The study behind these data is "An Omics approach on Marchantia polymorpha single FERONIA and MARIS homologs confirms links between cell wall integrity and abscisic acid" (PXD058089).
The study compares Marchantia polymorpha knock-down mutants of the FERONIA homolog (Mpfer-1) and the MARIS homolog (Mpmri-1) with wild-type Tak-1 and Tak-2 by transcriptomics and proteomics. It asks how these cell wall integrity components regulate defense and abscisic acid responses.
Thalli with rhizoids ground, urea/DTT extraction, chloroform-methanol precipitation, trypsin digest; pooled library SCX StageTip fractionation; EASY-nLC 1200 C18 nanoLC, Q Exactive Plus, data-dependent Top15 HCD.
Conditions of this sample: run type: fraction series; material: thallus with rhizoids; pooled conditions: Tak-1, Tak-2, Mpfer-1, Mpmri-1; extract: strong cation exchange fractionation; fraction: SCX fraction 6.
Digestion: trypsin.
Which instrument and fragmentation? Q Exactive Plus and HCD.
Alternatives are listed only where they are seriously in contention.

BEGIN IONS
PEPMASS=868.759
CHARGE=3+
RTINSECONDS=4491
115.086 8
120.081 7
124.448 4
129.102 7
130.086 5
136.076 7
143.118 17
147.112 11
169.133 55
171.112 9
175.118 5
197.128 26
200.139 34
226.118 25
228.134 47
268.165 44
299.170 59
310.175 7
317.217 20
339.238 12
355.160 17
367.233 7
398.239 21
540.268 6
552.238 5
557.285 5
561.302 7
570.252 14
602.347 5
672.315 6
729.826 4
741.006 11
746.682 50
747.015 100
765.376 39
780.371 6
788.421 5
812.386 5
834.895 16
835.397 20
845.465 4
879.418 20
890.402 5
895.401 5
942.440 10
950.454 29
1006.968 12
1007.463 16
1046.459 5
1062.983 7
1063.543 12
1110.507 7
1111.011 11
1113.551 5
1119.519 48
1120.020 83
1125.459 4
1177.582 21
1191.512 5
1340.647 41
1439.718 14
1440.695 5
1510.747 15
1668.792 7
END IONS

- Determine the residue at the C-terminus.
  The residue is lysine (K).

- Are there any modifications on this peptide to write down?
  No modification to report.

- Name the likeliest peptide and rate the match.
  #1 GLPVPQESQPIDDDHMKDVADGIK: 0.99

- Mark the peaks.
  129.102 = y_1-H2O, 130.086 = y_1-NH3, 143.118 = a_2, 147.112 = y_1, 171.112 = b_2, 268.165 = b_3, 317.217 = y_3, 339.238 = a_4, 355.160 = internal PQE, 367.233 = b_4, 557.285 = y_10 2+, 570.252 = internal PQESQ, 602.347 = y_6, 672.315 = y_12 2+, 729.826 = y_13 2+, 834.895 = y_15 2+, 835.397 = y_15 2+ isotope, 845.465 = y_8, 942.440 = y_17 2+, 1006.968 = y_18 2+, 1007.463 = y_18 2+ isotope, 1110.507 = y_20-H2O 2+, 1111.011 = y_20-NH3 2+, 1119.519 = y_20 2+, 1120.020 = y_20 2+ isotope, 1668.792 = y_15
Likely interfering peptide: NIAVYNLANPQTEYK [z=2] - 228.134 = b_2, 299.170 = b_3, 310.175 = y_2, 398.239 = b_4, 540.268 = y_4, 561.302 = b_5, 765.376 = y_6, 879.418 = y_7, 950.454 = y_8, 1063.543 = y_9, 1177.582 = y_10, 1340.647 = y_11, 1439.718 = y_12, 1510.747 = y_13